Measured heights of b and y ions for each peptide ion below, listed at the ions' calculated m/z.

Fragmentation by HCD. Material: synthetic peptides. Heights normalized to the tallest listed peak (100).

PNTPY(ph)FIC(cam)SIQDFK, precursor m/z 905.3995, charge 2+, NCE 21
1497.648=100.0 "y11"
313.151=93.0 "b3"
749.328=81.0 "y11^2"
799.852=46.0 "y12^2"
897.413=42.0 "y7"
294.181=41.0 "y2"
1516.618=28.0 "b12"
212.103=21.0 "b2"
537.267=17.0 "y4"
913.386=17.0 "b7"
1598.696=16.0 "y12"
737.383=14.0 "y6"
409.208=9.0 "y3"
1073.416=9.0 "b8"
147.113=5.0 "y1"
856.873=5.0 "y13^2"
1010.498=5.0 "y8"
1273.532=5.0 "b10"
653.233=4.0 "b5"

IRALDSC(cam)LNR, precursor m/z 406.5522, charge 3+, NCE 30
402.246=100.0 "y3"
569.341=60.0 "b5"
289.162=59.0 "y2"
562.277=32.0 "y4"
656.373=21.0 "b6"
175.119=20.0 "y1"
454.314=20.0 "b4"
649.309=15.0 "y5"
341.230=12.0 "b3"
270.192=8.0 "b2"
816.403=8.0 "b7"
328.690=7.0 "b6^2"
285.174=6.0 "b5^2"
281.642=4.0 "y4^2"
552.783=4.0 "y9^2"
764.336=4.0 "y6"
201.627=3.0 "y3^2"

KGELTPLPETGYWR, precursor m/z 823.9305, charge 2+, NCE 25
1118.563=100.0 "y9"
529.298=42.0 "b5"
908.426=28.0 "y7"
1219.611=20.0 "y10"
739.435=16.0 "b7"
428.250=15.0 "b4"
315.166=7.0 "b3"
682.331=7.0 "y5"
1518.759=7.0 "y13"
1332.695=6.0 "y11"
175.119=4.0 "y1"
965.530=4.0 "b9"
186.124=3.0 "b2"
1021.510=3.0 "y8"
559.785=2.0 "y9^2"
610.309=2.0 "y10^2"
626.351=2.0 "b6"
759.883=2.0 "y13^2"
1286.663=2.0 "b12"
1461.737=2.0 "y12"
1472.742=2.0 "b13"
361.198=1.0 "y2"
581.283=1.0 "y4"

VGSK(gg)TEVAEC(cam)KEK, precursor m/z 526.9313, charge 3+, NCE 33
764.361=100.0 "y6"
740.359=86.0 "y12^2"
716.357=50.0 "b6"
693.324=47.0 "y5"
711.848=41.0 "y11^2"
564.281=34.0 "y4"
863.429=27.0 "y7"
1093.519=24.0 "y9"
382.684=20.0 "y6^2"
157.097=16.0 "b2"
668.332=14.0 "y10^2"
815.426=13.0 "b7"
508.256=12.0 "b9^2"
432.218=11.0 "y7^2"
992.472=11.0 "y8"
404.250=9.0 "y3"
358.682=8.0 "b6^2"
282.644=7.0 "y4^2"
147.113=6.0 "y1"
276.155=6.0 "y2"
547.263=6.0 "y9^2"
486.267=5.0 "b4"
587.315=5.0 "b5"

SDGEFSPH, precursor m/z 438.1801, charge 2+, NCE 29
253.130=100.0 "y2"
673.294=50.0 "y6"
203.066=43.0 "b2"
487.230=38.0 "y4"
156.077=30.0 "y1"
340.162=19.0 "y3"
260.088=16.0 "b3"
788.321=8.0 "y7"
616.273=7.0 "y5"
389.130=3.0 "b4"
244.119=2.0 "y4^2"

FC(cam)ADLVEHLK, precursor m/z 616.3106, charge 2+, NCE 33
924.515=100.0 "y8"
308.106=43.0 "b2"
853.478=43.0 "y7"
397.256=29.0 "y3"
542.776=27.0 "y9^2"
625.367=25.0 "y5"
738.451=25.0 "y6"
526.298=23.0 "y4"
1084.546=19.0 "y9"
260.197=14.0 "y2"
147.113=13.0 "y1"
494.170=8.0 "b4"
379.143=6.0 "b3"
486.716=2.0 "b8^2"
972.424=2.0 "b8"
1085.508=2.0 "b9"
462.761=1.0 "y8^2"
706.323=1.0 "b6"
835.365=1.0 "b7"

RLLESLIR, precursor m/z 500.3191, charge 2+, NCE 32
175.119=100.0 "y1"
712.435=82.0 "b6"
843.530=53.0 "y7"
825.519=51.0 "b7"
730.446=40.0 "y6"
488.319=37.0 "y4"
599.351=32.0 "b5"
512.319=25.0 "b4"
617.362=13.0 "y5"
288.203=5.0 "y2"
383.277=5.0 "b3"
270.192=3.0 "b2"
401.287=3.0 "y3"

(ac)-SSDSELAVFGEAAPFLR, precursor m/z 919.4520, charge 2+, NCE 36
532.324=100.0 "y4"
1007.531=98.0 "y9"
860.462=74.0 "y8"
548.183=66.0 "b5"
661.268=66.0 "b6"
732.305=53.0 "b7"
1106.599=48.0 "y10"
1177.636=39.0 "y11"
603.361=34.0 "y5"
674.398=32.0 "y6"
332.109=26.0 "b3"
419.141=26.0 "b4"
175.119=21.0 "y1"
803.441=15.0 "y7"
831.373=11.0 "b8"
1290.720=11.0 "y12"
217.082=10.0 "b2"
288.203=5.0 "y2"
435.271=2.0 "y3"
1419.763=2.0 "y13"

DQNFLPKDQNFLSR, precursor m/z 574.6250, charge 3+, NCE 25
552.793=100.0 "y9^2"
739.891=79.0 "y12^2"
609.336=46.0 "y10^2"
244.093=34.0 "b2"
682.870=31.0 "y11^2"
358.136=12.0 "b3"
505.204=12.0 "b4"
522.303=6.0 "y4"
1104.580=6.0 "y9"
504.267=5.0 "y8^2"
636.346=5.0 "y5"
618.288=4.0 "b5"
879.432=4.0 "y7"
262.151=3.0 "y2"
764.405=2.0 "y6"

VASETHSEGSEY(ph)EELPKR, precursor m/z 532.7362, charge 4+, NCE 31
653.277=100.0 "y16^3"
676.956=79.0 "y17^3"
400.267=64.0 "y3"
171.113=24.0 "b2"
752.322=23.0 "y12^2"
513.351=21.0 "y4"
581.253=19.0 "y14^3"
820.851=19.0 "y13^2"
1014.466=16.0 "y7"
547.570=15.0 "y13^3"
642.393=14.0 "y5"
175.119=13.0 "y1"
771.436=13.0 "y6"
507.736=12.0 "y7^2"
644.284=12.0 "y10^2"
871.375=9.0 "y14^2"
257.179=8.0 "y4^2"
200.637=6.0 "y3^2"
321.700=6.0 "y5^2"
624.267=6.0 "y15^3"
386.222=3.0 "y6^2"
979.412=3.0 "y16^2"
303.214=2.0 "y2"
615.774=2.0 "y9^2"
708.806=2.0 "y11^2"

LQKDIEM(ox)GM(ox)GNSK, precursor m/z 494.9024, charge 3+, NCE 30
621.279=100.0 "y11^2"
609.266=68.4 "y6"
242.150=41.8 "b2"
405.209=35.7 "y4"
685.308=28.6 "y12^2"
756.302=27.5 "y7"
147.113=20.4 "y1"
552.245=20.4 "y5"
234.145=19.4 "y2"
1113.455=17.3 "y10"
485.272=16.3 "b4"
727.398=15.3 "b6"
885.344=15.3 "y8"
378.654=14.3 "y7^2"
598.356=13.3 "b5"
364.203=12.2 "b6^2"

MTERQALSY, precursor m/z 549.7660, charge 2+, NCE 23
830.419=100.0 "b7"
269.113=96.0 "y2"
182.081=39.0 "y1"
917.451=36.0 "b8"
459.229=29.0 "b8^2"
717.335=25.0 "b6"
415.713=11.0 "b7^2"
866.437=10.0 "y7"
967.484=9.0 "y8"
359.171=8.0 "b6^2"
233.095=6.0 "b2"
382.197=6.0 "y3"
518.239=4.0 "b4"
646.298=4.0 "b5"
737.394=3.0 "y6"
484.246=2.0 "y8^2"